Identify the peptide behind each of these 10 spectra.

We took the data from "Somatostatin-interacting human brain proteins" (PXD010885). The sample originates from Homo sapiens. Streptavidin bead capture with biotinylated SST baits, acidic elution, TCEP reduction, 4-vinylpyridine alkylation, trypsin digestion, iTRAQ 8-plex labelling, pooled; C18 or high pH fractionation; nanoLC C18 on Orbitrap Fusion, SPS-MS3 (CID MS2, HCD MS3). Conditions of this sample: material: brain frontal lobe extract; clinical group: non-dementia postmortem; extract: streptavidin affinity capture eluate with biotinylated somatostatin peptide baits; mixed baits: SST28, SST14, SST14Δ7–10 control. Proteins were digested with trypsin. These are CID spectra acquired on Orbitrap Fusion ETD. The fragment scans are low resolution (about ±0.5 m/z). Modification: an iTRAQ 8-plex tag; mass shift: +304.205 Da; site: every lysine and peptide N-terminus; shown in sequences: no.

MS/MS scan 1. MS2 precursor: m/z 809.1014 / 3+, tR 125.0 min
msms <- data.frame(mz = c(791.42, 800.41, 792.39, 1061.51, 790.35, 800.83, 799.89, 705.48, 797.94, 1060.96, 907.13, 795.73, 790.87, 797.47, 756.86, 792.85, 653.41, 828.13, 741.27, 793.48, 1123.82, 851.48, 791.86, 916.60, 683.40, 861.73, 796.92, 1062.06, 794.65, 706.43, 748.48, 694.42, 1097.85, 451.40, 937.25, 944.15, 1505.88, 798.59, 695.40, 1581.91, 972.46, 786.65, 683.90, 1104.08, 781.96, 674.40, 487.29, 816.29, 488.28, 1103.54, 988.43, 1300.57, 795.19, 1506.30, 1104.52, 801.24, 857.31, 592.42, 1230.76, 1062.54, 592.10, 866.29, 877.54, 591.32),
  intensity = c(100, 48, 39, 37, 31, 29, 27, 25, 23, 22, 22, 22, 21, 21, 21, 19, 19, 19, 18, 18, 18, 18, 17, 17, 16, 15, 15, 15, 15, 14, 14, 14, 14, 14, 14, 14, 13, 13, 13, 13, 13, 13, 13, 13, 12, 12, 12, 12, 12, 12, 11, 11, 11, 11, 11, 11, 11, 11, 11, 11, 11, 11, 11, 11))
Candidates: {"AVNYVGAGTVEFIM[Oxidation]DSK": 0.90}
Peak identities:
451.40: y1
653.41: y3
800.41: y4
851.48: b5
683.40: b11++
756.86: b12++
674.40: b11-H2O++

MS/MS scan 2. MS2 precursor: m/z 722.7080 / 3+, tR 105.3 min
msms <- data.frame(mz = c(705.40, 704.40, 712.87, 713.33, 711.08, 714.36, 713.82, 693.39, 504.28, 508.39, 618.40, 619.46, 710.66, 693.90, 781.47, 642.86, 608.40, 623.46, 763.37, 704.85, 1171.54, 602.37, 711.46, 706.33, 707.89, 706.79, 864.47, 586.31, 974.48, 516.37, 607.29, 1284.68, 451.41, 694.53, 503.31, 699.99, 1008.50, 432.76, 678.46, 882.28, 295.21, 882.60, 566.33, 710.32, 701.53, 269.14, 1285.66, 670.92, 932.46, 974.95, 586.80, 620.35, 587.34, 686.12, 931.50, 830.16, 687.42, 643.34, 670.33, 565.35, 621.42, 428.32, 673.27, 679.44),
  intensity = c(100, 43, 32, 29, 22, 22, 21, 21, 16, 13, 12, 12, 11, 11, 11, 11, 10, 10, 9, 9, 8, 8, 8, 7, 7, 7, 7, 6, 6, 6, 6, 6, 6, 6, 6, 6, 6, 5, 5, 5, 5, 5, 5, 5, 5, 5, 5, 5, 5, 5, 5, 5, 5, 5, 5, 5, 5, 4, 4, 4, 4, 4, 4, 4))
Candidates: {"FNPETDYLTGTDGK": 0.90}
Peak identities:
451.41: y1
508.39: y2
623.46: y3
781.47: y5
882.60: y6
566.33: b2
1008.50: b6
1171.54: b7
586.31: b7++
1284.68: b8
642.86: b8++
693.39: b9++
830.16: b12++
864.47: y6-H2O
712.87: b10-H2O++
763.37: y5-H2O or b11-H2O++
1285.66: b8 13C

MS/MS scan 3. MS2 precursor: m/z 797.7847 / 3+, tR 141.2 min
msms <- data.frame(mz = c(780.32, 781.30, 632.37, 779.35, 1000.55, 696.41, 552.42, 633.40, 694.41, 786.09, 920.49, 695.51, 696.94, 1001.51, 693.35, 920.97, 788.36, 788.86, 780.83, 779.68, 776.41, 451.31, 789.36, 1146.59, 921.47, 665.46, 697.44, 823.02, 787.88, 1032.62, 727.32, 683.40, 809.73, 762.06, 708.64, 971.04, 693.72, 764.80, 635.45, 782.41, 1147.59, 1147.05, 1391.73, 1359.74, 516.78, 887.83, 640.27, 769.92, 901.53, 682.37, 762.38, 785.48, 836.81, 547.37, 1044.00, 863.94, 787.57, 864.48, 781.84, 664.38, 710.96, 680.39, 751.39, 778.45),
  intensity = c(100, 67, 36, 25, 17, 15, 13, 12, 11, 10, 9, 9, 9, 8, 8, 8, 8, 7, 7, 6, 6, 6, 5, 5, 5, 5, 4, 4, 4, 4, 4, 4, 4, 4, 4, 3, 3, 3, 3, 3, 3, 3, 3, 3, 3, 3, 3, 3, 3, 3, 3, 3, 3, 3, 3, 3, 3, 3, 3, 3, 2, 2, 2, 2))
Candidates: {"EIPAWVPFDPAAQITK": 0.90}
Peak identities:
451.31: y1
552.42: y2
665.46: y3
864.48: y5
1032.62: y7
1391.73: y10
696.41: y10++
547.37: b2
901.53: b5
1000.55: b6
1359.74: b9
680.39: b9++
920.49: b14++
1001.51: b6 13C

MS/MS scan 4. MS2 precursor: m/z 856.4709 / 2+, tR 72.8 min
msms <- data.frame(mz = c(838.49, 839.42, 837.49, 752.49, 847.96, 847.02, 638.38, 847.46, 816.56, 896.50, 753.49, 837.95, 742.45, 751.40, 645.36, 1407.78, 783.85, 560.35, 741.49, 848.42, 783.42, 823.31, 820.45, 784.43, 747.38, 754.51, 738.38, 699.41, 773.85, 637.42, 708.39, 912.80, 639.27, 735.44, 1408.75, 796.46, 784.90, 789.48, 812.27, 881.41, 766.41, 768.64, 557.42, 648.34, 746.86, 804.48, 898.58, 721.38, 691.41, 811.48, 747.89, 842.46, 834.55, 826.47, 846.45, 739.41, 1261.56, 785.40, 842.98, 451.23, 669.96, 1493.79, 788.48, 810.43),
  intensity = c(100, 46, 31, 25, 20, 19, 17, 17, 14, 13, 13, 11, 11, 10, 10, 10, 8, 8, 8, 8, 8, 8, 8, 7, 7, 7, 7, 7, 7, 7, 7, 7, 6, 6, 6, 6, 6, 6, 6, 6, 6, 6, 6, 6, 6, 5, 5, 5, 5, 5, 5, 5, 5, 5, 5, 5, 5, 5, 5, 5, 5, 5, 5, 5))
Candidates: {"SNYNLPMHK": 0.90}
Peak identities:
451.23: y1
816.56: y4
783.42: b4
896.50: b5
1261.56: b8
766.41: b4-NH3
847.46: precursor-H2O++

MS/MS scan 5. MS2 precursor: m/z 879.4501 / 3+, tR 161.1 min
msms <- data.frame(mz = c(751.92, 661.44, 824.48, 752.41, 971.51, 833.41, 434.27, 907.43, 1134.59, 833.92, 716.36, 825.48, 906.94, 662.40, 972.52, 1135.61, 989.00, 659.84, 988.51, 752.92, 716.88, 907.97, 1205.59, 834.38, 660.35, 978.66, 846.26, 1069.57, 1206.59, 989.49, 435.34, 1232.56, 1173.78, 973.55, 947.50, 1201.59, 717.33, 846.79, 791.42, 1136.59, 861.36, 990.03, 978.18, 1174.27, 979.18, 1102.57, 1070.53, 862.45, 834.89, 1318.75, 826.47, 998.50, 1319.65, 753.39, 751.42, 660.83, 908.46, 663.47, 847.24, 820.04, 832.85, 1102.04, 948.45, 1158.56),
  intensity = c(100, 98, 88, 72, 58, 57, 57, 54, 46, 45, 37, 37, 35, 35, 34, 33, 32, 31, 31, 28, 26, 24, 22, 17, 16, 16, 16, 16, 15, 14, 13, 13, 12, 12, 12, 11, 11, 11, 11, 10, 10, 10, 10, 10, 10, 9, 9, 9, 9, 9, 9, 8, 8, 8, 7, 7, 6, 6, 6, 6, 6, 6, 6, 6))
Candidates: {"EPM[Oxidation]IGVNQELAYFYPELFR": 0.98}
Peak identities:
661.44: y5
824.48: y6
971.51: y7
1134.59: y8
1205.59: y9
434.27: b1
791.42: b4
947.50: b6
716.36: b10++
751.92: b11++
833.41: b12++
907.43: b13++
988.51: b14++
1158.56: b17++
659.84: y10++ or b9++
1318.75: y10 or b9
662.40: y5 13C
825.48: y6 13C
948.45: b6 13C
972.52: y7 13C
1135.61: y8 13C
1206.59: y9 13C

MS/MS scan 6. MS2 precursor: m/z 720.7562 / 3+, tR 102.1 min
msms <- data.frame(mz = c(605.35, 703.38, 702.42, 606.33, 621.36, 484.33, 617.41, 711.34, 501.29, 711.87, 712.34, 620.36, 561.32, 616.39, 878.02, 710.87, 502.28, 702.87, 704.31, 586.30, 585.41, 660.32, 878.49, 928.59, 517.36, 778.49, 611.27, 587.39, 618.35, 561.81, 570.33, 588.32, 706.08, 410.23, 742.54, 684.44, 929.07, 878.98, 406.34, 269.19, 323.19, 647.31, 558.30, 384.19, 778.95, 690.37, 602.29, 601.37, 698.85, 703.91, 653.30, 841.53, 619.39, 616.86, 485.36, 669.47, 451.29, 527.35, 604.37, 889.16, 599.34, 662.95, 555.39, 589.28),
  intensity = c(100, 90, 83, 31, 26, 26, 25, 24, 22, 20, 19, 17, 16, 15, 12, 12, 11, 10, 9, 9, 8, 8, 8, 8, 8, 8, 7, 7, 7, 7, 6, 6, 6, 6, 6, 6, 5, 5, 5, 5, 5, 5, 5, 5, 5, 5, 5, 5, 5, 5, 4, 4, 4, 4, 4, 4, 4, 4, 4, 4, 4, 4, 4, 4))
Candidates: {"TPYLGDVAVVVHPGK": 0.90}
Peak identities:
451.29: y1
605.35: y3
742.54: y4
841.53: y5
662.95: y10++
878.02: y14++
406.34: b1
561.32: b8++
660.32: b10++
778.49: b12++
606.33: y3 13C

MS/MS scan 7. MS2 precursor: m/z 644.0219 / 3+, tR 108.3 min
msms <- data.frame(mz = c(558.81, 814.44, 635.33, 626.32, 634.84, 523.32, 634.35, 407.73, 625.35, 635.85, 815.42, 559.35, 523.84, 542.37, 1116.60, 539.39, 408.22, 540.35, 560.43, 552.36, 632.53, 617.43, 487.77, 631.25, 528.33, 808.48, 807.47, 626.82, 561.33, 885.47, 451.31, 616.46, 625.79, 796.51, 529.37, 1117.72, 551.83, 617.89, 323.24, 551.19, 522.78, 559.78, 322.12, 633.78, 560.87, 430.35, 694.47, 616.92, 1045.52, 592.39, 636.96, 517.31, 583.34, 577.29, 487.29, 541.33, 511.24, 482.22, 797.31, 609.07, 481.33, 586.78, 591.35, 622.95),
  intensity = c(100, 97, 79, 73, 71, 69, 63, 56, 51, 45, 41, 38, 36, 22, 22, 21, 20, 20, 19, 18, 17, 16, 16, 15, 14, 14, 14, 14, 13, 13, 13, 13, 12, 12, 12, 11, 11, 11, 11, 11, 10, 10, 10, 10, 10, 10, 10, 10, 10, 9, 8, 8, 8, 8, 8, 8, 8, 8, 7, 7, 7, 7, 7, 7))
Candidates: {"LNVEVDAAPTVDLNR": 0.90}
Peak identities:
517.31: y4
616.46: y5
814.44: y7
407.73: y7++
885.47: y8
631.25: b3
1045.52: b7
523.32: b7++
1116.60: b8
558.81: b8++
815.42: y7 13C
1117.72: b8 13C

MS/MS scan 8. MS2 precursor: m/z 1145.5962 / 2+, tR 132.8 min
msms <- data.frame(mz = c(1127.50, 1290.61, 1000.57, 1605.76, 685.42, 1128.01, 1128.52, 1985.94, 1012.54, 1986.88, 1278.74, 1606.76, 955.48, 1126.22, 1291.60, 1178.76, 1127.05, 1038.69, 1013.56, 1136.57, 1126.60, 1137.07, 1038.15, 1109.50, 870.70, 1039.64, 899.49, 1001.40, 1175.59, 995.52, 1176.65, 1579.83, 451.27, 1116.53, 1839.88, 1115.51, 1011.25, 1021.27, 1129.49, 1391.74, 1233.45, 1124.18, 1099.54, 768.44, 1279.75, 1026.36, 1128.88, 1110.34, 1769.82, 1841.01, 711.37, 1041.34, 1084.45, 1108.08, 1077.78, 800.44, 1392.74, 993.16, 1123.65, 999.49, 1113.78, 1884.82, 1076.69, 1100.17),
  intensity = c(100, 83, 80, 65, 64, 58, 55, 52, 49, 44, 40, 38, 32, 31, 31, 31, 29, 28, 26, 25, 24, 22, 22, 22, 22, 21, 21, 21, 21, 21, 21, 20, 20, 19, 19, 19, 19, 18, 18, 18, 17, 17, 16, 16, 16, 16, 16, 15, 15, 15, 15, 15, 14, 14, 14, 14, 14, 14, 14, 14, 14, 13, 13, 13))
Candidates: {"TTGFGMIYDSLDYAK": 0.99}
Peak identities:
451.27: y1
685.42: y3
800.44: y4
1000.57: y6
1115.51: y7
1278.74: y8
1391.74: y9
1579.83: y11
1884.82: y14
711.37: b4
768.44: b5
899.49: b6
1012.54: b7
1175.59: b8
1290.61: b9
1605.76: b12
1839.88: b14
1136.57: precursor-H2O++
1001.40: y6 13C
1013.56: b7 13C
1279.75: y8 13C
1291.60: b9 13C
1392.74: y9 13C
1606.76: b12 13C
1841.01: b14 13C

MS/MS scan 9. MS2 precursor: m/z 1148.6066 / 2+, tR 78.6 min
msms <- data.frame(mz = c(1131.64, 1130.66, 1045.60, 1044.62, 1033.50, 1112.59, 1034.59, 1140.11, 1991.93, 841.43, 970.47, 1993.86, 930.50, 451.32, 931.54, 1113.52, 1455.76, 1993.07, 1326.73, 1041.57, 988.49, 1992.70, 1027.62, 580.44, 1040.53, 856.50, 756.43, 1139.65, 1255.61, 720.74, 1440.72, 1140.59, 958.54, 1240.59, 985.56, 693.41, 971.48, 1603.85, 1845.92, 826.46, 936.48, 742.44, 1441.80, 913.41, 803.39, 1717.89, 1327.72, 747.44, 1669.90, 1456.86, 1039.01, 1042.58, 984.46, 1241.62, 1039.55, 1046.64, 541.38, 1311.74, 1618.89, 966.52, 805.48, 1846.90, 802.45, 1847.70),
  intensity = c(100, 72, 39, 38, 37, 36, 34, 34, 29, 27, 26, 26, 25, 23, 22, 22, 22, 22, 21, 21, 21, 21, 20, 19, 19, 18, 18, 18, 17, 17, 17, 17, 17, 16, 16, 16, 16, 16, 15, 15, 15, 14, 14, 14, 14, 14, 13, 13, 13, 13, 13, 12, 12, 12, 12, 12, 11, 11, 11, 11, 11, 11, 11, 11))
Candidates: {"GHENVEAAQAEYIEK": 0.99}
Peak identities:
451.32: y1
580.44: y2
693.41: y3
856.50: y4
985.56: y5
1255.61: y8
1326.73: y9
1455.76: y10
742.44: b4
841.43: b5
970.47: b6
1041.57: b7
1112.59: b8
1240.59: b9
1311.74: b10
1440.72: b11
1603.85: b12
802.45: b12++
1845.92: b14
1039.55: y6-NH3
1139.65: precursor-H2O++
971.48: b6 13C
1042.58: b7 13C
1113.52: b8 13C
1241.62: b9 13C
1327.72: y9 13C
1441.80: b11 13C
1456.86: y10 13C
1846.90: b14 13C

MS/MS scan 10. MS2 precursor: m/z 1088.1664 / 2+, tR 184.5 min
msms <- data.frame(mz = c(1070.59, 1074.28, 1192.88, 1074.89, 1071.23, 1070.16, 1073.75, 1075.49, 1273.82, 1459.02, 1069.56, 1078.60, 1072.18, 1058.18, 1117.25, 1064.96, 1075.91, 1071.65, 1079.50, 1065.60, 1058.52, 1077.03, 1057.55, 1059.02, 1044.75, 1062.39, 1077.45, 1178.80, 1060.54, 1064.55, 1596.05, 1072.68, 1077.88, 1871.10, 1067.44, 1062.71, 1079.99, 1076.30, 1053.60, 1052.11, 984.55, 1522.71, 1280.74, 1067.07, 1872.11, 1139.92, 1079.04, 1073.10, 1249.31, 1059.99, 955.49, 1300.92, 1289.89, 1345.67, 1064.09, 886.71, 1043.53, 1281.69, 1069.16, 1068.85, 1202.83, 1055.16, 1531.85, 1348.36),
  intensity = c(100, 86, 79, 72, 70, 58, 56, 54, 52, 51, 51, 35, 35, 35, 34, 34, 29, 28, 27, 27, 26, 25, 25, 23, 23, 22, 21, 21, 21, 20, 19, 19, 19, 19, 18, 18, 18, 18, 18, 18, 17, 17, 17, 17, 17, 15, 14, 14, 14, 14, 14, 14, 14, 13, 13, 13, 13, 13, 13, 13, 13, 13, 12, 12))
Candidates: {"LIILENTIYLFSK": 0.90}
Peak identities:
1074.89: y6
1289.89: y8
1531.85: y10
886.71: b5